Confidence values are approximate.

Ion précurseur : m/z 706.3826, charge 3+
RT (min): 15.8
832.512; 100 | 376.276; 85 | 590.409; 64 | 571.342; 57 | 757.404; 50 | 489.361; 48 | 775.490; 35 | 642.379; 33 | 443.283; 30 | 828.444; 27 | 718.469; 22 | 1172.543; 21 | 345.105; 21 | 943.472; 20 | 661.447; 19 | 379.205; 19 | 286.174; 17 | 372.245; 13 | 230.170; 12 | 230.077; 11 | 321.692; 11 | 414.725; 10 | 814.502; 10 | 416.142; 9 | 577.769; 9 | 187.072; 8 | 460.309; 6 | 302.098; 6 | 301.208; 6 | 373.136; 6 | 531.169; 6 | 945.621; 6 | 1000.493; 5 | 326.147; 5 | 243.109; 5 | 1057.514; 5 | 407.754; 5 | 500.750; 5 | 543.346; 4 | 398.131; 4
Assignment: [TMT6plex]-AAAQADADGGDIGGGATIK[TMT6plex]
Assignment confidence: 99%
Calculated mass: 2116.1166 Da; Mass error: +4.4 ppm; Matched intensity: 87%; Measured neutral mass: 2116.126 Da
Peak assignments: int(AD) = 187.072, int(DGG) = 230.077, cleaved tag = 230.170, int(GGGA) = 243.109, b1 = 301.208, int(DAD) = 302.098, int(DGGD) = 345.105, b2 = 372.245, int(ADAD) = 373.136, y1 = 376.276, y7-H2O²⁺ = 407.754, b3 = 443.283, y2 = 489.361, a4 = 543.346, b4 = 571.342, y3 = 590.409, b5 = 642.379, y4 = 661.447, y5 = 718.469, b6 = 757.404, y6 = 775.490, y7-H2O = 814.502, b7 = 828.444, y7 = 832.512, b8 = 943.472, b9 = 1000.493, b10 = 1057.514, b11 = 1172.543

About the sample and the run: The sample was obtained from Chlamydomonas reinhardtii. Proteolysis was carried out with trypsin. Instrument: Orbitrap Fusion; fragmentation: HCD.